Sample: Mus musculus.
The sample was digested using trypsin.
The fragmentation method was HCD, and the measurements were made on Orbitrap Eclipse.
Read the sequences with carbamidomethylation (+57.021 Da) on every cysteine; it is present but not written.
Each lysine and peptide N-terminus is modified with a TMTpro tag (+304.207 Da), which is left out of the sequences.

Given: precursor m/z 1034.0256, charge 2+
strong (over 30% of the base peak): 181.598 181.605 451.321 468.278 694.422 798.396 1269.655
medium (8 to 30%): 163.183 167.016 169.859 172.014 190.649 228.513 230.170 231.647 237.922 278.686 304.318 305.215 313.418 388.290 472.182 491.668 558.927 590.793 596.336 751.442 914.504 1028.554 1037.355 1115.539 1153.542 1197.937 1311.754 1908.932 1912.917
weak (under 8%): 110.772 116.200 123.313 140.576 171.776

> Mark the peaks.
451.321: y1
694.422: y3
751.442: y4
914.504: y5
1028.554: y6
1269.655: y9
468.278: b1
596.336: b2
798.396: b4
1153.542: b8
305.215: tag ion

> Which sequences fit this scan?
YQSDPSGNYGGWK
Probability correct: 99%

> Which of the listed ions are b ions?
b1, b2, b4 and b8.

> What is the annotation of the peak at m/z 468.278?
The peak at m/z 468.278 belongs to b1, i.e. the first residue (Y), charge 1+.